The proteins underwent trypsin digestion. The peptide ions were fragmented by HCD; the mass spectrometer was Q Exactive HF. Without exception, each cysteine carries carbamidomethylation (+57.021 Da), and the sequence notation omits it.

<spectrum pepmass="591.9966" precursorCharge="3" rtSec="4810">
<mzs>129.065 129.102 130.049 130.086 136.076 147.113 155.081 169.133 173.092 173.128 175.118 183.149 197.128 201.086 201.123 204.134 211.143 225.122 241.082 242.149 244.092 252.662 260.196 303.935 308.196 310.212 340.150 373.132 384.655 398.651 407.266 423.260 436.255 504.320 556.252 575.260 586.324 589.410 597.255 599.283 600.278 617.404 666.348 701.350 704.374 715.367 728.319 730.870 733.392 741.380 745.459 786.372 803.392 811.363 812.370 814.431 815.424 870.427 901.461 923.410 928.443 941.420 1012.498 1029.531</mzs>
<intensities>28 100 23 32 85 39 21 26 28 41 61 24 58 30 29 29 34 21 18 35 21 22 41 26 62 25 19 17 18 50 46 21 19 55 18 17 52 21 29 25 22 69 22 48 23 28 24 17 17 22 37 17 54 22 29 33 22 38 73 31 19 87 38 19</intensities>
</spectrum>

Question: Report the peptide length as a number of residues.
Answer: 15 residues long.

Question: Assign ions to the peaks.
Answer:
y1-H2O 129.102
y1-NH3 130.086
immonium Y 136.076
y1 147.113
a2 183.149
b2 211.143
y2 260.196
int PPL 308.196
b3 310.212
b4 407.266
y3 423.260
int PPLQ 436.255
b5 504.320
y4 586.324
a6 589.410
b6 617.404
y5 701.350
b7 745.459
y6 814.431
y7 901.461
y8-NH3 1012.498
y8 1029.531

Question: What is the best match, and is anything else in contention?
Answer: LPVPPLQQSLDYYLK [good, 95%]

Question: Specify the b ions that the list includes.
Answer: b2, b3, b4, b5, b6 and b7.